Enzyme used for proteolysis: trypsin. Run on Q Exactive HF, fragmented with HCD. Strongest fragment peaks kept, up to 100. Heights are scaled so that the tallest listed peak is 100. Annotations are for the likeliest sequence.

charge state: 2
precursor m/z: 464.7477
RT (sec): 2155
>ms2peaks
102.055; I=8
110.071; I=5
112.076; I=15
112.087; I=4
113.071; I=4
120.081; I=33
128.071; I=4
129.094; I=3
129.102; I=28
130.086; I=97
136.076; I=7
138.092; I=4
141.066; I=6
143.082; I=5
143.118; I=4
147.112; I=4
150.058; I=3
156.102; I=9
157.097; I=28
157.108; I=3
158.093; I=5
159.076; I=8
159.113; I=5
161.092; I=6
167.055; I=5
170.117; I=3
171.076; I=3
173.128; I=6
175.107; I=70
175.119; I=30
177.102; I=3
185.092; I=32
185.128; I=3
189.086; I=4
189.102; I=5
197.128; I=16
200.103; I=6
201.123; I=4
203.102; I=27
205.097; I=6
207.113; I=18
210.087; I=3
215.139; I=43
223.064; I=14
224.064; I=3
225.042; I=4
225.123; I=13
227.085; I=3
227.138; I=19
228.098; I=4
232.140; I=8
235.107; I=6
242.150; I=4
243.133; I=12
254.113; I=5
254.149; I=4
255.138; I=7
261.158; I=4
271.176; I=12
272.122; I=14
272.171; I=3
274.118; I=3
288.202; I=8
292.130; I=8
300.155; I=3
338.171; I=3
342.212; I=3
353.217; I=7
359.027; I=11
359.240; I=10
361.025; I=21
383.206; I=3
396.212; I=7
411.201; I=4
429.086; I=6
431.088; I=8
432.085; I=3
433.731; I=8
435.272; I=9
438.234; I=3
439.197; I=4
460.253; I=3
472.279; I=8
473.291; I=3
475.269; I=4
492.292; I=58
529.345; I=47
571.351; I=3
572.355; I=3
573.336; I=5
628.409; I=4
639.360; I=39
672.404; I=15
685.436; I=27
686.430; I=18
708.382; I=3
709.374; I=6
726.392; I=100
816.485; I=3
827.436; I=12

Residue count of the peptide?
Number of residues: 8.

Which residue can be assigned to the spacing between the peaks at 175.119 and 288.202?
Gap: 113.083 | Match: leucine or isoleucine (L/I) | Residue mass: 113.084

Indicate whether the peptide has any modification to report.
The answer is no.

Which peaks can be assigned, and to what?
175.119: y1 | 288.202: y2 | 435.272: y3 | 492.292: y4 | 639.360: y5 | 726.392: y6 | 827.436: y7 | 203.102: b2 | 157.108: y1-H2O | 158.093: y1-NH3 | 271.176: y2-NH3 | 475.269: y4-NH3 | 708.382: y6-H2O | 185.092: b2-H2O | 272.122: b3-H2O | 175.107: a2 | 274.118: int(SFG-H2O) | 292.130: int(SFG) | 439.197: int(SFGF) | 112.087: R-NH3 immonium | 120.081: F immonium

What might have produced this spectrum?
TTSFGFIR
Probability correct: 99%

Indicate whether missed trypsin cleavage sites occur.
None.